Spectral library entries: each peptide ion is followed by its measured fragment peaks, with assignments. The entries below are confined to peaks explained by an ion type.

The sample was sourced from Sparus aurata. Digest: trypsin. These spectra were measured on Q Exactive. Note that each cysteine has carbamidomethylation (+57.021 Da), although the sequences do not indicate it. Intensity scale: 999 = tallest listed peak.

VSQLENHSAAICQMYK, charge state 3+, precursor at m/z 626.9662
130.09	504	y1-NH3
133.04	147	imm C(cam)
136.08	802	imm Y
147.11	999	y1
159.11	718	a2
187.11	634	b2
212.10	542	int SAA-H2O
230.11	587	int SAA
297.15	289	b3-H2O
310.18	567	y2
329.18	137	int SQL
420.14	145	int CQM
441.22	271	y3
569.27	159	y4
661.80	175	y11(2+)
717.32	136	y12-H2O(2+)
729.30	500	y5
782.86	329	y13(2+)
837.89	149	y14-H2O(2+)
838.38	303	y14-NH3(2+)
842.38	243	y6
881.90	170	y15-NH3(2+)
890.41	426	y15(2+)
890.91	546	y15(2+) iso1
913.43	343	y7
984.46	370	y8
1071.49	514	y9
1208.55	176	y10
Confidence: 99%